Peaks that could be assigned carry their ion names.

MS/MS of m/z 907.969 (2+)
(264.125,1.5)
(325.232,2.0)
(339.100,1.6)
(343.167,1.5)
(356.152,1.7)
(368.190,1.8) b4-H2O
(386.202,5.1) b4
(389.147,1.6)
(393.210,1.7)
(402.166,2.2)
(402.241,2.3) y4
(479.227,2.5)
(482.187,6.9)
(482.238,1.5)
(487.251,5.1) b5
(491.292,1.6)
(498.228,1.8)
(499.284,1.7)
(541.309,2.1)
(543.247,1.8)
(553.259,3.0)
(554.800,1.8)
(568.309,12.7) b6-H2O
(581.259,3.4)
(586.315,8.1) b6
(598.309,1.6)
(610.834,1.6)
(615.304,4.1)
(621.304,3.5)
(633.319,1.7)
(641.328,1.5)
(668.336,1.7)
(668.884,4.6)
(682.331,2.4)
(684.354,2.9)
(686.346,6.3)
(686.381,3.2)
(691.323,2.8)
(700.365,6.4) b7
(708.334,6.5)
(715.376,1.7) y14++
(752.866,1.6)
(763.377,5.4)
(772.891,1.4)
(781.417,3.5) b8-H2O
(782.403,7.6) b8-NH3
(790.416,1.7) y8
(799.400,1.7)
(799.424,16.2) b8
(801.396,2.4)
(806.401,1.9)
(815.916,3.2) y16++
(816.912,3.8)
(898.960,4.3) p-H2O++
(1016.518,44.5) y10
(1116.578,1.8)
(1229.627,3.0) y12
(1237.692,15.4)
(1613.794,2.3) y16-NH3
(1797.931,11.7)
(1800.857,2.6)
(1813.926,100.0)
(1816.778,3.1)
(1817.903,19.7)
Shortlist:
  IASNTVNVPEGMLSGAVR 45%
  IASNTVNVPEGMISGAVR 45%
Measured neutral mass: 1813.923 Da

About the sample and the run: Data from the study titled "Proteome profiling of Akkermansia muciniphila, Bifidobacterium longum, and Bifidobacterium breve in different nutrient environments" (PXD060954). The sample is from Akkermansia muciniphila ATCC BAA-835. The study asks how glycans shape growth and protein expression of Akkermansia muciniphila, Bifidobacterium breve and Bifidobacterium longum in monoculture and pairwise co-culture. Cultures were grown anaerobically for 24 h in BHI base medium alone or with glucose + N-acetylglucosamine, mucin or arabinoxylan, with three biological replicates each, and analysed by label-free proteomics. Experimental condition: strain: ATCC BAA-835; treatment: monoculture; medium: BHI base medium; material: cell pellet; time: 24 h. Proteins were digested with trypsin. Acquired on timsTOF Pro.